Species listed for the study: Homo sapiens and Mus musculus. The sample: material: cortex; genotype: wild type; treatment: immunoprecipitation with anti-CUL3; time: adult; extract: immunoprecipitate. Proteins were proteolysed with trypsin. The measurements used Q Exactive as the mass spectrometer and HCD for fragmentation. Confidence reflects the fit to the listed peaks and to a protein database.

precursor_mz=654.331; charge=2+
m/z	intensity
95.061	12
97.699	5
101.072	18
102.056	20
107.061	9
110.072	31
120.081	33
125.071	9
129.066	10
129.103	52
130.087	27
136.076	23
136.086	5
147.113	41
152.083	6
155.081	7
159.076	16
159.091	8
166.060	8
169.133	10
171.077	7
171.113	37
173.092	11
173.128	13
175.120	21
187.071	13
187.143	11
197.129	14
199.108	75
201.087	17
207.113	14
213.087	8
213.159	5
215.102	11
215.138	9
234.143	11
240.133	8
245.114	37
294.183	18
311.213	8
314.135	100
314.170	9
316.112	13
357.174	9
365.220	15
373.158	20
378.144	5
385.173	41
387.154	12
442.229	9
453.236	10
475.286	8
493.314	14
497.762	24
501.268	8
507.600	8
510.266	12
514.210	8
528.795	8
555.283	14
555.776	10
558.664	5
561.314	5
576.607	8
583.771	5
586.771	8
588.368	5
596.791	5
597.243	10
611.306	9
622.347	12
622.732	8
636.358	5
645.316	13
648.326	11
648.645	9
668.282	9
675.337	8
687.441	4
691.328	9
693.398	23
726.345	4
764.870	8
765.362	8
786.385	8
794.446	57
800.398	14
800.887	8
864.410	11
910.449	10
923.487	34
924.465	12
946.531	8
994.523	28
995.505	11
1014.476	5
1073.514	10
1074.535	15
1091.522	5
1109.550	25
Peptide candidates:
#1 [Formyl]-AVDAETAEKAFK - high
PTMs: formylation on the N-terminus
Elemental formula: C57H90N14O21
Intensity explained: 54%
Bond coverage: 9 of 11
Source protein: Immunoglobulin G-binding protein G (spg, P06654)
Protein's organism: Streptococcus sp.
Neutral mass: 1306.647 Da
Stretches of unproven order: A1-V2, A7-E8
Ion assignments: 314.135 (b3); 199.108 (b2); 794.446 (y7); 129.103 (y1-H2O); 147.113 (y1); 385.173 (b4); 171.113 (a2); 923.487 (y8); 120.081 (F immonium); 994.523 (y9); 130.087 (y1-NH3); 1109.550 (y10); 497.762 (y9^2); 693.398 (y6); 102.056 (E immonium); 294.183 (y2); 201.087 (internal-AE); 159.076 (internal-DA-CO); 365.220 (y3); 555.283 (y10^2); 493.314 (y4); 187.071 (internal-DA); 316.112 (internal-DAE); 645.316 (p-H2O^2); 215.102 (internal-VD); 173.092 (internal-TA); 453.236 (y8-H2O^2); 668.282 (b7-H2O); 514.210 (b5); 155.081 (internal-TA-H2O); 1014.476 (b10)